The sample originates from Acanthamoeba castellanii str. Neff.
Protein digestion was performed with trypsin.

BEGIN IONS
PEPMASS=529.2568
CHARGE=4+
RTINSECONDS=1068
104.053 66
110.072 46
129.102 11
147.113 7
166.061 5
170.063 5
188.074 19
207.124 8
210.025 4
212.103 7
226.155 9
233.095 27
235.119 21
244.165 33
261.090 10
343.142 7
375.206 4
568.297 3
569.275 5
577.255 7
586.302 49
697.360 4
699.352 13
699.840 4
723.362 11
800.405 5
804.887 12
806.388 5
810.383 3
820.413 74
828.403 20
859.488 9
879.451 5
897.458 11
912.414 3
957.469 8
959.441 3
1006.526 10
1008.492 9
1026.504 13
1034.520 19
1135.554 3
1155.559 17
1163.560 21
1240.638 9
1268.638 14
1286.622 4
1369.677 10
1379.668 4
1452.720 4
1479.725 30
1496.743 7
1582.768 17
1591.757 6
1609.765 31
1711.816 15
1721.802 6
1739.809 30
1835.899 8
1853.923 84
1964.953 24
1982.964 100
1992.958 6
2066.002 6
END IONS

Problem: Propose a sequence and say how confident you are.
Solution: MESNRPLMPTHPHPNMPK [confident, 99%]

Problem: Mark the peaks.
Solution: 1982.964: y17 | 1853.923: y16 | 820.413: y7 | 104.053: imm M | 586.302: y5 | 110.072: imm H | 244.165: y2 | 1479.725: y13-17 | 1739.809: b15 | 233.095: a2 | 1964.953: y17-18 | 235.119: internal HP | 828.403: b7 | 1711.816: a15 | 723.362: y6 | 129.102: y1-18 | 261.090: b2 | 226.155: y2-18 | 1835.899: y16-18 | 207.124: internal HP-28 | 957.469: y8 | 212.103: internal PN | 577.255: internal PHPNM | 147.113: y1 | 1496.743: y13 | 343.142: internal PNM | 1721.802: b15-18 | 800.405: a7 | 569.275: y5-17 | 375.206: y3 | 1286.622: y11 | 959.441: b8

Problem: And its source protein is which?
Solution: Hemerythrin hhe cation binding subfamily protein (ACA1_272250, L8HFD2), residues 141 to 158.

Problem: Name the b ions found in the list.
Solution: b2, b7, b8 and b15.

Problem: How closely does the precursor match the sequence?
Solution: Error in ppm: -1.8 (calculated m/z 529.2578).

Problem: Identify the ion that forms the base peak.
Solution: The peak at m/z 1982.964 is y17: the last 17 residues (ESNRPLMPTHPHPNMPK), charge 1+.